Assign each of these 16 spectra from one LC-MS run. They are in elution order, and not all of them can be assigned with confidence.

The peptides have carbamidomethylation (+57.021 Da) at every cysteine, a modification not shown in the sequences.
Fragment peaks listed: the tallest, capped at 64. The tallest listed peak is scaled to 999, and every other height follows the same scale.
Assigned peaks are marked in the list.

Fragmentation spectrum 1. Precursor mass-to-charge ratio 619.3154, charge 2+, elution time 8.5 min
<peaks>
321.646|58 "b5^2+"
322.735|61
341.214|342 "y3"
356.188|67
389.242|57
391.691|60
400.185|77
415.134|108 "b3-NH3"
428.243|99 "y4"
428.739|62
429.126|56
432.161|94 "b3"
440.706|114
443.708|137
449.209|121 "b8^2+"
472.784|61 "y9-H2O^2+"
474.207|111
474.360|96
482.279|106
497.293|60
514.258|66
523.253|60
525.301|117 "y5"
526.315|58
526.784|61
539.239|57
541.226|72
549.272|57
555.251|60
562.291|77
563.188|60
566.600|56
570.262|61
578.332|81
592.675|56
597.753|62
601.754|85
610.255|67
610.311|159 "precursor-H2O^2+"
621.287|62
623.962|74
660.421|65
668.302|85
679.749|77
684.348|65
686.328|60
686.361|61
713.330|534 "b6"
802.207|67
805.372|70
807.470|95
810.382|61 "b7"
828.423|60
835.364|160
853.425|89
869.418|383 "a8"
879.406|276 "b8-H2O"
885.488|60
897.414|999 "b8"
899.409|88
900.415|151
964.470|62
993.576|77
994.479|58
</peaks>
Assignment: CDRPLAPSPPK (99%)
Molecular formula: C53H88N16O16S | Explained intensity: 48%

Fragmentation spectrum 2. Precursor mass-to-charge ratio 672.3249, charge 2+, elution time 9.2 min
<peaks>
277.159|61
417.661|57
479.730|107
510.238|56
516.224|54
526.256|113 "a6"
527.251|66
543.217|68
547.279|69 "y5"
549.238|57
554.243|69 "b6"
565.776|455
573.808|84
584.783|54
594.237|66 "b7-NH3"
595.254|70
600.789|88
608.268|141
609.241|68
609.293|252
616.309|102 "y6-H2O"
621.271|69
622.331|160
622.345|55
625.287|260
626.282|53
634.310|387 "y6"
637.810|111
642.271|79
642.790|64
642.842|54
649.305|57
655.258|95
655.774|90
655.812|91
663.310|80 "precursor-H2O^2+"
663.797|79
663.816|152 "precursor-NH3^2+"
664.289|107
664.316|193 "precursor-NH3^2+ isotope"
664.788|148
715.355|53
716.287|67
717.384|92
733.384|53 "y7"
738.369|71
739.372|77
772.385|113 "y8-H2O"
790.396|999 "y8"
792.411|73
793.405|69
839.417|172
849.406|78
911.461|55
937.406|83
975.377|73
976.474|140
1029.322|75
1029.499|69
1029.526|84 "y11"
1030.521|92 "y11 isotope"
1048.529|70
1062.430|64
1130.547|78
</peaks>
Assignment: ANEGT(-h2o)VGVSAATER (30%) / ANE(-h2o)GTVGVSAATER (10%) / none of these (60%)

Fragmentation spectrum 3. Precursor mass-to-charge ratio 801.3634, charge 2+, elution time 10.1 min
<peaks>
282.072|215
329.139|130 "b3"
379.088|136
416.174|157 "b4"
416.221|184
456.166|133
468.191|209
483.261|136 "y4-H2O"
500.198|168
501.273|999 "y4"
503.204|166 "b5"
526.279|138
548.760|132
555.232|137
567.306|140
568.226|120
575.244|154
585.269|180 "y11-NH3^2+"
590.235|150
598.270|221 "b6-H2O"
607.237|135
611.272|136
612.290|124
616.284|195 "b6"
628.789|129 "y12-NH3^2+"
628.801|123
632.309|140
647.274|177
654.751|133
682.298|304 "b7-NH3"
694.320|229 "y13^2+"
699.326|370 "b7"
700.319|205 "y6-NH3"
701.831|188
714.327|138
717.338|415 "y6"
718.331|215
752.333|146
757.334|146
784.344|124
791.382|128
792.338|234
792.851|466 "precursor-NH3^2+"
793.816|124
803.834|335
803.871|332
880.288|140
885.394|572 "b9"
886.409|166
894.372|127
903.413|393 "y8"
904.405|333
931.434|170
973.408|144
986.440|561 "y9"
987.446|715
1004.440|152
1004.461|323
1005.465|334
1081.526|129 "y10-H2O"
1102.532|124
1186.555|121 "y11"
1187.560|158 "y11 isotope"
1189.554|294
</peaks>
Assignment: VDNSSLT(-h2o)GESEPQTR (50%) / VDNSSLTGE(-h2o)SEPQTR (15%) / VDNSSLTGES(-h2o)EPQTR (10%) / VDNSSLTGESE(-h2o)PQTR (10%)

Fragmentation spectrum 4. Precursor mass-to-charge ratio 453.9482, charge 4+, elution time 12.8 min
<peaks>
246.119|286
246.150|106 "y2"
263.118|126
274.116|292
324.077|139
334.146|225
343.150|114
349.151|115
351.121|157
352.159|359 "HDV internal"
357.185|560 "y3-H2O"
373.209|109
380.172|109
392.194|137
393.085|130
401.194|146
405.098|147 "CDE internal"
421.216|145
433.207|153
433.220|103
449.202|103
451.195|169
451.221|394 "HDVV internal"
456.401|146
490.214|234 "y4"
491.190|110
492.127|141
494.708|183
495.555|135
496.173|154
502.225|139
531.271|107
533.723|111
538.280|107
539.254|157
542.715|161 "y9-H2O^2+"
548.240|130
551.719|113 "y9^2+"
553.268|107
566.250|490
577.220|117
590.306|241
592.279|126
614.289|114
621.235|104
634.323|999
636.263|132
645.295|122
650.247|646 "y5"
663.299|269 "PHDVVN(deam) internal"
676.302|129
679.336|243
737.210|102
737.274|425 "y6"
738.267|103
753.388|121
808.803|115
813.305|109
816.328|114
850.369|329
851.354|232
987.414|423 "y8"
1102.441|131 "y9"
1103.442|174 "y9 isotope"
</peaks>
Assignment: YPHDVVN(deam)HLSCDEAR (85%) / none of these (15%)
Molecular formula: C76H113N23O27S | Explained intensity: 33%

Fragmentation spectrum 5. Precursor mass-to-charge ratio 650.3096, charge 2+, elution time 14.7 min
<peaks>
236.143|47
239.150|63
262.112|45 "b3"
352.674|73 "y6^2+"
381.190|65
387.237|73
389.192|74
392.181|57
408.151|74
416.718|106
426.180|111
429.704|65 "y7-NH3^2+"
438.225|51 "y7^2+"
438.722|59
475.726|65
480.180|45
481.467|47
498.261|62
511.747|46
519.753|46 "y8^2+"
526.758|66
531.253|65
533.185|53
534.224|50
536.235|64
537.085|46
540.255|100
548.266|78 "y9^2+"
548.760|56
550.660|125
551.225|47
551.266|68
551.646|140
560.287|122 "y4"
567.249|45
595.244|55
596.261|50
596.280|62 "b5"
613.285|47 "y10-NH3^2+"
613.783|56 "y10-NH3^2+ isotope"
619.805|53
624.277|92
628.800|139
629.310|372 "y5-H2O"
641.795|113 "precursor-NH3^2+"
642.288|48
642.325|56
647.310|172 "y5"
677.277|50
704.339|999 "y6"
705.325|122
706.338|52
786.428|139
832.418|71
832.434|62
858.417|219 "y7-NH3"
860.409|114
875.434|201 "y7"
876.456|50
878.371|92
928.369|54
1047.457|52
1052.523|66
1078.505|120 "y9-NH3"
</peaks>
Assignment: GFGYK(carb)GSTFHR (90%)
Molecular formula: C59H82N18O16 | Explained intensity: 46%

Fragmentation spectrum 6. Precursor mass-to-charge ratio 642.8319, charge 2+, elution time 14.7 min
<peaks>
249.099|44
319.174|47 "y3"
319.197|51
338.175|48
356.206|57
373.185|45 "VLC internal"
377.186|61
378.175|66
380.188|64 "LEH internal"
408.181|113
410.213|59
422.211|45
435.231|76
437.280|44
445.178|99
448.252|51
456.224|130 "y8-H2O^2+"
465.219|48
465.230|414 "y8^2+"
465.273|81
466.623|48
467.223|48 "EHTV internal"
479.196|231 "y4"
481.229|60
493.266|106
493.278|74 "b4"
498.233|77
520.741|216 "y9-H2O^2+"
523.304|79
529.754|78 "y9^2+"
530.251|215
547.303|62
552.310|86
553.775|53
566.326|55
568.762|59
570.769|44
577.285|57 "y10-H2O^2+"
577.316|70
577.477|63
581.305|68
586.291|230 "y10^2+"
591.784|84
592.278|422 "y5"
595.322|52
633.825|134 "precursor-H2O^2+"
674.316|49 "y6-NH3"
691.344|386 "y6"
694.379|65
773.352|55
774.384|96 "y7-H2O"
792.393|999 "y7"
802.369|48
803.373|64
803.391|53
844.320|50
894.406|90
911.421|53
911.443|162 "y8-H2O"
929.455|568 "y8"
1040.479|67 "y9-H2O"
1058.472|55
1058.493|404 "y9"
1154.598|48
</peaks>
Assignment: ILEHTVLCGSR (99%)
Molecular formula: C54H93N17O17S | Explained intensity: 64%

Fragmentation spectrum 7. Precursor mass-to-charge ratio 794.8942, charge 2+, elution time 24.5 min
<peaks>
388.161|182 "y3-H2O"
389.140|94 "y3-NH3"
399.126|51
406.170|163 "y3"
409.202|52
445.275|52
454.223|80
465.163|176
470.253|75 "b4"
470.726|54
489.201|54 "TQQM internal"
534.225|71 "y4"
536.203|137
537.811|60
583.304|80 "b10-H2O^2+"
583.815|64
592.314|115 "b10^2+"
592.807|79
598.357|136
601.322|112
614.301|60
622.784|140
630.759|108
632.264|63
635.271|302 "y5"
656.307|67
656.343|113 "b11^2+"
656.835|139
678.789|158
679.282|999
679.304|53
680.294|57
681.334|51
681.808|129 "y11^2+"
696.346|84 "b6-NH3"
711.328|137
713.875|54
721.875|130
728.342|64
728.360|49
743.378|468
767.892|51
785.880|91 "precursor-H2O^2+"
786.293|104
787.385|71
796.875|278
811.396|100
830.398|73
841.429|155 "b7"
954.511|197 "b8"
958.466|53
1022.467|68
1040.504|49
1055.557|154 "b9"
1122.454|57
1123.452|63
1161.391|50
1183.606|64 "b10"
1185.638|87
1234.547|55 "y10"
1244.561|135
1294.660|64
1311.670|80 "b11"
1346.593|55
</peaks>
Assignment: LLQDKDQLTQQMQ (99%)
Molecular formula: C66H113N19O24S | Explained intensity: 30%

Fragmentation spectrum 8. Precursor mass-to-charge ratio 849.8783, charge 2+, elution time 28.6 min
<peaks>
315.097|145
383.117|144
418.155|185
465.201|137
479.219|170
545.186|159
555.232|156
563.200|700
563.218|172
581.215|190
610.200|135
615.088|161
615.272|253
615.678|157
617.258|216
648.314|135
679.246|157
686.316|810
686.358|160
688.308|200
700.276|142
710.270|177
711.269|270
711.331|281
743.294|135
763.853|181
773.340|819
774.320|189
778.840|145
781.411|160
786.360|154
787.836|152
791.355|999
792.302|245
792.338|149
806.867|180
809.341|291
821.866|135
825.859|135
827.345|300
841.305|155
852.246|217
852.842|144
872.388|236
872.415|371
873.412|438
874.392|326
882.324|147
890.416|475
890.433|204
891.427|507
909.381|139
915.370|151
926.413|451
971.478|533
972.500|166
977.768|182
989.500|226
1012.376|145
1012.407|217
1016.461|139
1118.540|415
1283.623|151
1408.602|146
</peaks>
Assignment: not identified

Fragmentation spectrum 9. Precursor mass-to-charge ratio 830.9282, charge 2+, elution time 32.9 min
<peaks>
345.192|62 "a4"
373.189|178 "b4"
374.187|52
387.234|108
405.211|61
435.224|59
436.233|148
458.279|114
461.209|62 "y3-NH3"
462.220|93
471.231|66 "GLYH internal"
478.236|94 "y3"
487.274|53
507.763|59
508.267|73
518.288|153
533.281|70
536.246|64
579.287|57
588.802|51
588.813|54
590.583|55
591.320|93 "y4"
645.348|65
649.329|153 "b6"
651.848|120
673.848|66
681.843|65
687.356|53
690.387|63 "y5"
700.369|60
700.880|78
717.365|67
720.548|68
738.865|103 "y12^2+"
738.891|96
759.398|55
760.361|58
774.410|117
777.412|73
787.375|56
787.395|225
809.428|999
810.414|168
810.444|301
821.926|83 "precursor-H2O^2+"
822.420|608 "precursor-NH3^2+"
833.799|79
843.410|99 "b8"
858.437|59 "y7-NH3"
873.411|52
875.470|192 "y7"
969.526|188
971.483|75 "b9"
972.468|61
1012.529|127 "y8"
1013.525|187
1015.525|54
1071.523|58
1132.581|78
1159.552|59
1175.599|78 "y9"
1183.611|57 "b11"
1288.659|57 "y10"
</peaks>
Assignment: ALMGLYHGQVLCK(carb)K (85%) / none of these (15%)
Molecular formula: C73H121N21O19S2 | Explained intensity: 32%

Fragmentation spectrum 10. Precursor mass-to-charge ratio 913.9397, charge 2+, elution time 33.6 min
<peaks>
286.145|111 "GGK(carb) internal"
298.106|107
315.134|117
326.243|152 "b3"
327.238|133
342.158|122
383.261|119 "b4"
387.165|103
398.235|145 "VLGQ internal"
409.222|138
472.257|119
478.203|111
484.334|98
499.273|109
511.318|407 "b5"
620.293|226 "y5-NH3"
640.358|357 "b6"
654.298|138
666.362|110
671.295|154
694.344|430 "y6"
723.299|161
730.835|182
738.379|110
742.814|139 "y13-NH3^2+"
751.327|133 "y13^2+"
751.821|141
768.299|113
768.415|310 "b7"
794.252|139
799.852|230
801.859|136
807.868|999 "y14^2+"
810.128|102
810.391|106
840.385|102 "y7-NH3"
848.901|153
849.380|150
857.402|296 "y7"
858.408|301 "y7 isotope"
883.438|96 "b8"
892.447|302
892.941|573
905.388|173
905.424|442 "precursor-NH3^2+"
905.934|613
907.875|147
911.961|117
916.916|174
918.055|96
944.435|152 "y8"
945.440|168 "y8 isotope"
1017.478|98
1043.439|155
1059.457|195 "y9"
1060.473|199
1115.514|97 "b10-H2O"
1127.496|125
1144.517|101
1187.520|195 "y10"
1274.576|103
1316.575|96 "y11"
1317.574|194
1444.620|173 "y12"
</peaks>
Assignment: IVLGQEQDSYGGK(carb)FDK (75%) / IVLGQEQDSYGGKFDK(carb) (5%) / none of these (20%)

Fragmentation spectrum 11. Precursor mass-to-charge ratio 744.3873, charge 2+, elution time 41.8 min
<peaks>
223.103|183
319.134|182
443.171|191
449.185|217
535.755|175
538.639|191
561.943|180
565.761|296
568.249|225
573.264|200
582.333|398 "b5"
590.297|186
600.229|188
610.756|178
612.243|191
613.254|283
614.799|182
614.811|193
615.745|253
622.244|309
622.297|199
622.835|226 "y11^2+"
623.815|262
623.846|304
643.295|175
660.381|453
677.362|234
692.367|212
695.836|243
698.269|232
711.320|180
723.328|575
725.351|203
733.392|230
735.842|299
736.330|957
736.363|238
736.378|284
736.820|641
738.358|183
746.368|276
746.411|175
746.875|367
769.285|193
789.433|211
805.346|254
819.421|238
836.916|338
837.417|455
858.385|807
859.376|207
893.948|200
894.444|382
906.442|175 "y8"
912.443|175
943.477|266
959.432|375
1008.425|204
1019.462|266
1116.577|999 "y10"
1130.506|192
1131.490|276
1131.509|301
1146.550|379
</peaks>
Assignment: WGKPISESLESVR (70%) / none of these (30%)

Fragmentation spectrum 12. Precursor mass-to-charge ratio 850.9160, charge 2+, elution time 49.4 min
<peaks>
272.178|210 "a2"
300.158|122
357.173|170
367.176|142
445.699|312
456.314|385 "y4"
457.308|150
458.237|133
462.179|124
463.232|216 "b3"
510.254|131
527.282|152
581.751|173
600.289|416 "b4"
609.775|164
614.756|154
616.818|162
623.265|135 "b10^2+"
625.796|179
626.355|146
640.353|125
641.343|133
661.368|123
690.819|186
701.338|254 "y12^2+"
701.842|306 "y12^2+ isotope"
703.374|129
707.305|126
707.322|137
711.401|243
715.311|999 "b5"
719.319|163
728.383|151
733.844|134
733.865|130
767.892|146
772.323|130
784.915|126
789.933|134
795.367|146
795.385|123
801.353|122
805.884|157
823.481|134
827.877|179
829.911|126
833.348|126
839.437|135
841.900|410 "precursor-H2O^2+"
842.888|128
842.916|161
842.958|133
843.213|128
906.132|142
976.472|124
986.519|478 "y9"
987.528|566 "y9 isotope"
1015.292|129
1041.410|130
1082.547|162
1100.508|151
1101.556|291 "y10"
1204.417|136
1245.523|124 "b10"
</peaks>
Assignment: LWYHDPACTTPVLK (60%) / none of these (40%)

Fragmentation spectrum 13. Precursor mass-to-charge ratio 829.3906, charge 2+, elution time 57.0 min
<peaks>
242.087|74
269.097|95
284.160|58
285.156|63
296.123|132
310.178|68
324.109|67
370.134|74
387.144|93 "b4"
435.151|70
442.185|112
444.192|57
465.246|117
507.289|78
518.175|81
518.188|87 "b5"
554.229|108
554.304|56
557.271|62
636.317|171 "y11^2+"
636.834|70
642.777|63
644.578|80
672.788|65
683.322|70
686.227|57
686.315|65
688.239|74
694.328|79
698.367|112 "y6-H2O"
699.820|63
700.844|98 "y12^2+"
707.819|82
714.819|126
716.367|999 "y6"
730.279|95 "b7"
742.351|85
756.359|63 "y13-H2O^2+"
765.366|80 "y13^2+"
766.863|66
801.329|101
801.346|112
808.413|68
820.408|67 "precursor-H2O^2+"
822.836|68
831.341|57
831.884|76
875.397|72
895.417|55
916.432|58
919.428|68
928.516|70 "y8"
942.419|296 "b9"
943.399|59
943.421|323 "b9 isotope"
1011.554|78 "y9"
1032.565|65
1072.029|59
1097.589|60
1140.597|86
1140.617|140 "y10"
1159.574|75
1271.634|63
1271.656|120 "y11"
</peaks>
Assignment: GAEEMET(-h2o)VIPVDVMR (85%) / GAEEME(-h2o)TVIPVDVMR (5%)
Molecular formula: C70H116N18O24S2 | Explained intensity: 44%

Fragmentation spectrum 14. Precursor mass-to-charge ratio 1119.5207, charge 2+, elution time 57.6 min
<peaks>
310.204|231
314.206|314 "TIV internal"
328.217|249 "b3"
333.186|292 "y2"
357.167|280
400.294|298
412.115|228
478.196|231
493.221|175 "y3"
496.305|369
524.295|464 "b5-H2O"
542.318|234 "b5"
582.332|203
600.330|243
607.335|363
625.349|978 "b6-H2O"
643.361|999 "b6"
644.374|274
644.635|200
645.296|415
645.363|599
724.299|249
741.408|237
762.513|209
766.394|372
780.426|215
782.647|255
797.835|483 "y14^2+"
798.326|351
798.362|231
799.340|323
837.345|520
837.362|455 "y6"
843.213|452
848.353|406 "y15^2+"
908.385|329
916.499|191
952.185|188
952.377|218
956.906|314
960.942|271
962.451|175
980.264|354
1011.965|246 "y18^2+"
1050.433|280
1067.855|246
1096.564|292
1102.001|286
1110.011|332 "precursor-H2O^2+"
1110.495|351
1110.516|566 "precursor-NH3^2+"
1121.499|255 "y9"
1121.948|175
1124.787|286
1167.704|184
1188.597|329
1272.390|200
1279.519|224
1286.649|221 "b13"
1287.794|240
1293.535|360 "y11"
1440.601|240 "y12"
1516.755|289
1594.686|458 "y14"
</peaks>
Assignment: LTIVDTPGFGDAVNNTECWK with an M+1 precursor (90%)
Molecular formula: C98H149N25O33S | Explained intensity: 38%

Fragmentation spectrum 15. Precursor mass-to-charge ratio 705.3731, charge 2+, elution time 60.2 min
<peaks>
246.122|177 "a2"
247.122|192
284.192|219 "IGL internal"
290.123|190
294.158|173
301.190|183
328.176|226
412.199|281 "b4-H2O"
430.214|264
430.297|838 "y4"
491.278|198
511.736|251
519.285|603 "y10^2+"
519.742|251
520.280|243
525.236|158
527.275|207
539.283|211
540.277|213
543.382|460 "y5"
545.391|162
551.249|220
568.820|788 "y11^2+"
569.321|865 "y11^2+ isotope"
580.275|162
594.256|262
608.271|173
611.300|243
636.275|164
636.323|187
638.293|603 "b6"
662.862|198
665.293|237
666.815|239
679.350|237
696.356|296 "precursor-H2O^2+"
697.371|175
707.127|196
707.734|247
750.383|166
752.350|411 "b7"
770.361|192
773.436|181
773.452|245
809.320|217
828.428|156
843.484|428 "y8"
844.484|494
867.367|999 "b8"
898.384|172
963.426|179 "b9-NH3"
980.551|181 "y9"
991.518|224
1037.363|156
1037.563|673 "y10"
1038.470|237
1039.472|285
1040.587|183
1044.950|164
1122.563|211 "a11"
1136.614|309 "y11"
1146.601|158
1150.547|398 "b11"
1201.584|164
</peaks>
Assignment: SWVGHANDIGLLK (99%)
Molecular formula: C64H100N18O18 | Explained intensity: 49%

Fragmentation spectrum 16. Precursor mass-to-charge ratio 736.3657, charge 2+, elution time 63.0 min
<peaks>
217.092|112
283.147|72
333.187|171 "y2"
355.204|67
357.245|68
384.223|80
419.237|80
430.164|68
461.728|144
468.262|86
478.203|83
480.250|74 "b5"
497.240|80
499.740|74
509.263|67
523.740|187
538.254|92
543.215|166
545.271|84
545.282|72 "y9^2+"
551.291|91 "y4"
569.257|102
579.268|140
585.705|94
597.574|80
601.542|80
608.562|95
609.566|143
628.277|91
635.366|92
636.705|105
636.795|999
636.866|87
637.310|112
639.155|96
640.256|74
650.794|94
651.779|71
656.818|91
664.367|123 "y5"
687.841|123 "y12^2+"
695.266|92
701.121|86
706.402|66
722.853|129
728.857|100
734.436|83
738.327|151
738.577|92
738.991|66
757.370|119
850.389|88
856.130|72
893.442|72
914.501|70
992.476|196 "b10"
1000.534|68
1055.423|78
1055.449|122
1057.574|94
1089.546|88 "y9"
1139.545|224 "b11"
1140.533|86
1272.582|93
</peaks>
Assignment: PPTSPCPALAFWK (80%) / none of these (20%)

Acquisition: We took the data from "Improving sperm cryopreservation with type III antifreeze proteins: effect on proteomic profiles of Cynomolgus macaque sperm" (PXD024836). Experimental condition: organism: Macaca fascicularis; material: sperm. Peptides were produced with trypsin as the protease. Measurements were performed with timsTOF Pro as the instrument.